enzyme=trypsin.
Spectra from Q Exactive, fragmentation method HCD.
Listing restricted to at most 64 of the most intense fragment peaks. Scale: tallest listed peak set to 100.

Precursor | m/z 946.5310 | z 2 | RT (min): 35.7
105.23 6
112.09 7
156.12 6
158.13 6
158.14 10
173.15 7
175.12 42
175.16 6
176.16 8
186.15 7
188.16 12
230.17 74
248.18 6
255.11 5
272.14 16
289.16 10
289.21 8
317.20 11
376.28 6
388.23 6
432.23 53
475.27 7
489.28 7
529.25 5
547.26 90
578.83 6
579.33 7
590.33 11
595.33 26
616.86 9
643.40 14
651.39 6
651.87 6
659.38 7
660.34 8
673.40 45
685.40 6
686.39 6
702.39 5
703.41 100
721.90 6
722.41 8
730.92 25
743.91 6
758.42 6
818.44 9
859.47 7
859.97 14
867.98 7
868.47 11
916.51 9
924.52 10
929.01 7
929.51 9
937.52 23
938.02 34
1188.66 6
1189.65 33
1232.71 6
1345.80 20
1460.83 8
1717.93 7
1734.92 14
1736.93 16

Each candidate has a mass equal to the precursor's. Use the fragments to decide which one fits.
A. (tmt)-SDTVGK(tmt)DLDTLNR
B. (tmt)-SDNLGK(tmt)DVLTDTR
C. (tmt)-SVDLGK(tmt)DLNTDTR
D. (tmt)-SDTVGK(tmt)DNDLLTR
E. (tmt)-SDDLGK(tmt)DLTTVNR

E, sequence (tmt)-SDDLGK(tmt)DLTTVNR.

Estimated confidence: 0.99
Peak labels: 175.12 is y1+ +R, 289.16 is y2+ +N, 388.23 is y3+ +V, 489.28 is y4+ +T, 590.33 is y5+ +T, 703.41 is y6+ +L, 818.44 is y7+ +D, 1232.71 is y9+ +GK(tmt), 616.86 is y9++, 1345.80 is y10+ +L, 673.40 is y10++, 1460.83 is y11+ +D, 730.92 is y11++, 317.20 is b1+ +(tmt)-S, 432.23 is b2+ +D, 547.26 is b3+ +D, 660.34 is b4+ +L, 1189.65 is b7+ +GK(tmt)D, 595.33 is b7++, 651.87 is b8++ +L, 702.39 is b9++ +T, 1717.93 is b12+ +TVN, 859.47 is b12++, 272.14 is y2-NH3+, 685.40 is y6-H2O+, 686.39 is y6-NH3+, 722.41 is y11-NH3++, 529.25 is b3-H2O+, 743.91 is b10-H2O++, 289.21 is a1+, 937.52 is precursor-H2O++, 938.02 is precursor-NH3++, 643.40 is int(DLGK(tmt)), 112.09 is R-NH3 immonium, 230.17 is cleaved tag, 859.97 is b12++ M+1